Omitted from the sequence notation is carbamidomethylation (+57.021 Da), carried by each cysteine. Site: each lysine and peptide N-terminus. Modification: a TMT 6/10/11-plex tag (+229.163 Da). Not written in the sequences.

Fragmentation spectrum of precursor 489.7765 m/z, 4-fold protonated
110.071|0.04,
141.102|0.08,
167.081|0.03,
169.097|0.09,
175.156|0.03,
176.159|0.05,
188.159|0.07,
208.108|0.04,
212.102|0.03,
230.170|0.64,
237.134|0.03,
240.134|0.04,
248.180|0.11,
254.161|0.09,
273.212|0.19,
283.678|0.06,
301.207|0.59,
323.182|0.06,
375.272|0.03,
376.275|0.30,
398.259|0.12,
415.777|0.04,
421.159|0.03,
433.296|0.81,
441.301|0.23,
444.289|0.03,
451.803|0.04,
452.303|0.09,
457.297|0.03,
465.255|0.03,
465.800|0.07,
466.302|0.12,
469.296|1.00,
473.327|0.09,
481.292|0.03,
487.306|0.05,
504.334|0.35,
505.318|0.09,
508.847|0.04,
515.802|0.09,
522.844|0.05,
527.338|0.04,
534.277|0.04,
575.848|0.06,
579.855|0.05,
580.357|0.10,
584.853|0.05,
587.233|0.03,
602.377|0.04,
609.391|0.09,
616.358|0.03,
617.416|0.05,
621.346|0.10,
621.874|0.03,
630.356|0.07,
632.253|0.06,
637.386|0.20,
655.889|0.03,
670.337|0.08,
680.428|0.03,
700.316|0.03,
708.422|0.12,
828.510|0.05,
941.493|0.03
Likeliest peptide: APAPAAPRS(ph)PNLAGK
Probability: 0.99
Next best: n/a
Backbone bonds with an ion: 11 of 14
Peak labels: 469.296 is b3 | 433.296 is y2 | 230.170 is whole tag | 301.207 is b1 | 504.334 is y3 | 376.275 is y1 | 441.301 is a3 | 637.386 is b5 | 273.212 is a1 | 398.259 is b2 | 708.422 is b6 | 621.346 is b11-98(2+) | 609.391 is a5 | 169.097 is PA internal | 254.161 is PR internal | 515.802 is b9-98(2+) | 141.102 is PA-28 internal | 670.337 is b11(2+) | 632.253 is PRS(ph)PN internal | 575.848 is y9-98(2+) | 487.306 is y3-17 | 828.510 is y6 | 617.416 is y4 | 240.134 is APA internal | 680.428 is a6 | 212.102 is PN internal | 421.159 is PRS(ph) internal | 481.292 is b8(2+)

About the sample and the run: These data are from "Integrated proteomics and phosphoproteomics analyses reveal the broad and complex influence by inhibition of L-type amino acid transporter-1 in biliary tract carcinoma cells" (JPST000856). The sample derives from Homo sapiens. Proteins were digested with trypsin. Tandem mass spectra were obtained on Q Exactive.